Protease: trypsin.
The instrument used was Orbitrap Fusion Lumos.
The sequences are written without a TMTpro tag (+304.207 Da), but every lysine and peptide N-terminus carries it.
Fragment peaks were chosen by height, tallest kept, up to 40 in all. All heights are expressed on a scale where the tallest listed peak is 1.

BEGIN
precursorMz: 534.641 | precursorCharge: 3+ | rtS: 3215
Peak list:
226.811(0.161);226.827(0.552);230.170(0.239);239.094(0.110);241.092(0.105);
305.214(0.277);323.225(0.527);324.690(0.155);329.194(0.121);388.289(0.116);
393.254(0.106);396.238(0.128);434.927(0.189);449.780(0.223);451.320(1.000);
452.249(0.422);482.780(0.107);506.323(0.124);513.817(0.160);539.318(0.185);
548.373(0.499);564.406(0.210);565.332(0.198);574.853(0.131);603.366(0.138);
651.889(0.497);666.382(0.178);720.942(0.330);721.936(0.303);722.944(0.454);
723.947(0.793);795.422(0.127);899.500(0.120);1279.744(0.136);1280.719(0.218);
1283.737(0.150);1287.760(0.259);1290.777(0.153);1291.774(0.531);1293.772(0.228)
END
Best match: M[Oxidation]LTEDQIK
P(correct): 0.99
Lower-ranked matches: nothing close
Modified residues: oxidation on M1; Elemental formula: C57[13C]14H122N12[15N]4O22S; Theoretical neutral mass: 1600.8991 Da; Bonds covered: 6 of 7; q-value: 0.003; Precursor neutral mass: 1600.901 Da; Stretches of unproven order: D5-Q6
Ion assignments:
y1	451.32
b1	452.25
intact tag	305.21
y2	564.41
b2	565.33
b3	666.38
b4	795.42